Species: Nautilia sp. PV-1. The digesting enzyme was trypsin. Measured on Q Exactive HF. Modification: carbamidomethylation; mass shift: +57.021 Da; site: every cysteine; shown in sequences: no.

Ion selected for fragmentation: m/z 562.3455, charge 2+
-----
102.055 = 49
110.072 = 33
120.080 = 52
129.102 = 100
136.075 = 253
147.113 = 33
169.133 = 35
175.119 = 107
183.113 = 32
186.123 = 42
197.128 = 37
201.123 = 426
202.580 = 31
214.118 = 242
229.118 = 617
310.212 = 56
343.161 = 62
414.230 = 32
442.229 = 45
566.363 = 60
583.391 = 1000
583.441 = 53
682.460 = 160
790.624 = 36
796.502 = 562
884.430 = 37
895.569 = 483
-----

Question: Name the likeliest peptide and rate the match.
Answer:
#1 VEVNVPVIVR (confidence 99%)

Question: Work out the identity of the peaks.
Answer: 583.391 y5; 229.118 b2; 796.502 y7; 895.569 y8; 201.123 a2; 214.118 int(VN); 682.460 y6; 175.119 y1; 343.161 int(EVN); 566.363 y5-NH3; 310.212 int(PVI); 102.055 Imm-E; 442.229 b4; 186.123 int(VN-CO); 197.128 int(VP); 169.133 int(VP-CO); 414.230 a4